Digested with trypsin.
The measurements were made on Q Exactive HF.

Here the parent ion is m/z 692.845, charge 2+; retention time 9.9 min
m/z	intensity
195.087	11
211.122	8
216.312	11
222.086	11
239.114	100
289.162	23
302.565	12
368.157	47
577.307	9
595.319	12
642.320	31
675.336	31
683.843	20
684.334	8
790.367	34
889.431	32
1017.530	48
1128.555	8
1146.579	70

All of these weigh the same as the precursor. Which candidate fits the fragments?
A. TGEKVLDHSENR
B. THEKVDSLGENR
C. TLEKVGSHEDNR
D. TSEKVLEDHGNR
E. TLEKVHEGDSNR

B
Matched b and y ions: 2 for A, 10 for B, 2 for C, 2 for D and 2 for E.

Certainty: 0.99
Fragment ions: 211.122 a2, 239.114 b2, 289.162 y2, 368.157 b3, 577.307 b5-H2O, 595.319 b5, 642.320 y11 2+, 675.336 y6, 683.843 precursor-H2O 2+, 684.334 precursor-NH3 2+, 790.367 y7, 889.431 y8, 1017.530 y9, 1128.555 y10-H2O, 1146.579 y10